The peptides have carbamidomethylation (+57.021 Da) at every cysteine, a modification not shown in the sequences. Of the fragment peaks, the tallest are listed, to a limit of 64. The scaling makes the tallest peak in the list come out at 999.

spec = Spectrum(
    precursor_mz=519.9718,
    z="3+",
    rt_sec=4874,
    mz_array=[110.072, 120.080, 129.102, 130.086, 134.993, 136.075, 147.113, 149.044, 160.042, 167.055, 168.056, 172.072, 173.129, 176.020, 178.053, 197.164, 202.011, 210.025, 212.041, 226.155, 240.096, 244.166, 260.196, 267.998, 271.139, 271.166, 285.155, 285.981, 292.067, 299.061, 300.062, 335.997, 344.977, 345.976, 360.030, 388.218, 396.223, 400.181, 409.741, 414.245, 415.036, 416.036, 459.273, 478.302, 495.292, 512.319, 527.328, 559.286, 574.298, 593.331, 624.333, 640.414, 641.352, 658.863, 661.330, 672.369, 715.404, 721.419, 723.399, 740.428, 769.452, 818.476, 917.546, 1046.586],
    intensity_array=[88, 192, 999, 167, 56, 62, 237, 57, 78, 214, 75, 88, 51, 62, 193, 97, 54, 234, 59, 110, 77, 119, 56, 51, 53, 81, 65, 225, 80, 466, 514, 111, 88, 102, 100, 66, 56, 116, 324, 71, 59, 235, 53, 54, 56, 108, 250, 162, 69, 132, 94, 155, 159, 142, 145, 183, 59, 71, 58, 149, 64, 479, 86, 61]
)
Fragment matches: y1 +K 147.113, y2 +I 260.196, y4 +AF 478.302, y5 +D 593.331, y6 +K 721.419, y7 +P 818.476, y7^2+ 409.741, y8 +V 917.546, y8^2+ 459.273, y9 +E 1046.586, y12^2+ +GNV 658.863, y13^2+ +I 715.404, b5 512.319, b7 +EV 740.428, y1-H2O 129.102, y1-NH3 130.086, b4-NH3 396.223, b5-NH3 495.292, b6-NH3 624.333, b7-NH3 723.399, internal GNV 271.139, internal IGN 285.155, internal GNVE 400.181, internal PKDAF 559.286, internal PKDAFI 672.369, F immonium 120.080
Top candidate: KIGNVEVPKDAFIK
How sure: 99%
Not ruled out: none
Chemical formula: C72H120N18O20
Error: +0.6 ppm
Matched intensity: 46%
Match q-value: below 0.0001
Protein: Translation factor GUF1, mitochondrial (GUF1, Q8N442)
Location: 648-661
Measured neutral mass: 1556.894 Da
Order not fixed by the main ion series: G3-V5, A11-F12

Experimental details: Species in the dataset: Homo sapiens and Mus musculus. The peptides come from proteins digested with trypsin. These spectra were measured on Q Exactive.